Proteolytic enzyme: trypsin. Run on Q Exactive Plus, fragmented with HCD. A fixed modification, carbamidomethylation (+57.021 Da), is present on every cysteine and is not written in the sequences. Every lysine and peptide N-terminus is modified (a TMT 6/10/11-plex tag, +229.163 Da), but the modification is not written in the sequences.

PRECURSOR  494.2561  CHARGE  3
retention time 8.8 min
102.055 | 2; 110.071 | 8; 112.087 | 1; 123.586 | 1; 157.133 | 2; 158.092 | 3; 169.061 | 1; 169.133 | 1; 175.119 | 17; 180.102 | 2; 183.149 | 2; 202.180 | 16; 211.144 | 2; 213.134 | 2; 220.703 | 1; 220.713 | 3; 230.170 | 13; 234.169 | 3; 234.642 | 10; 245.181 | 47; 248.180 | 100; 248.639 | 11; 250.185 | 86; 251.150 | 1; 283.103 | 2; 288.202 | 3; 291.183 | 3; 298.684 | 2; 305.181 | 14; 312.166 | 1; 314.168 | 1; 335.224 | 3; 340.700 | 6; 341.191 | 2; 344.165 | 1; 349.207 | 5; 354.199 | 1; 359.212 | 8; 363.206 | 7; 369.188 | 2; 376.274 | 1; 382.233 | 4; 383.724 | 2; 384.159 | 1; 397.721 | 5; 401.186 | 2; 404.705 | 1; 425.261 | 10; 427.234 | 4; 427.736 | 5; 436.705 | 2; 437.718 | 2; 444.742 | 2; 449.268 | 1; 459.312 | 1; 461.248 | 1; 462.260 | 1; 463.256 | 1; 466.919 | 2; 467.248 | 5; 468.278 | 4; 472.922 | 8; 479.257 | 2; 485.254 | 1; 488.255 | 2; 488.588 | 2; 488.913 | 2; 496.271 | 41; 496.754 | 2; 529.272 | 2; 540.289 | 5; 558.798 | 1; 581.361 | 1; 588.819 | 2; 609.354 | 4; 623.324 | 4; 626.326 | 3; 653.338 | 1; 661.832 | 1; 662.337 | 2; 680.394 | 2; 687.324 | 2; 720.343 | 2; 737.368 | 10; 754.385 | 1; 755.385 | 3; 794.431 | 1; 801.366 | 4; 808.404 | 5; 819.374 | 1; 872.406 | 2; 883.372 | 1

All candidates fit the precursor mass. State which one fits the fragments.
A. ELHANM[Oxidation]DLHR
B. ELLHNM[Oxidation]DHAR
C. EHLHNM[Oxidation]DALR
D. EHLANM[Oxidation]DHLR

D - EHLANM[Oxidation]DHLR. b and y ions matched in the spectrum: 17 for A, 2 for B, 9 for C and 20 for D.

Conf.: 0.99
Assignments: 496.27 -> b2 | 175.12 -> y1 | 305.18 -> b3^2 | 230.17 -> tag ion | 248.64 -> b2^2 | 425.26 -> y3 | 737.37 -> y6-CH4SO | 110.07 -> imm(H) | 472.92 -> precursor-CH4SO^3 | 359.21 -> b1 | 340.70 -> b4^2 | 397.72 -> b5^2 | 540.29 -> y4 | 808.40 -> y7-CH4SO | 609.35 -> b3 | 801.37 -> y6 | 468.28 -> a2 | 623.32 -> y5-CH4SO | 288.20 -> y2 | 158.09 -> y1-NH3 | 872.41 -> y7 | 401.19 -> y6^2 | 436.71 -> y7^2 | 680.39 -> b4 | 488.59 -> precursor-H2O^3 13C | 213.13 -> y3^2 | 687.32 -> y5 | 102.06 -> imm(E) | 369.19 -> y6-CH4SO^2 | 488.26 -> precursor-H2O^3 | 112.09 -> imm(R-NH3) | 581.36 -> a3 | 404.71 -> y7-CH4SO^2 | 344.17 -> y5^2 | 312.17 -> y5-CH4SO^2 | 794.43 -> b5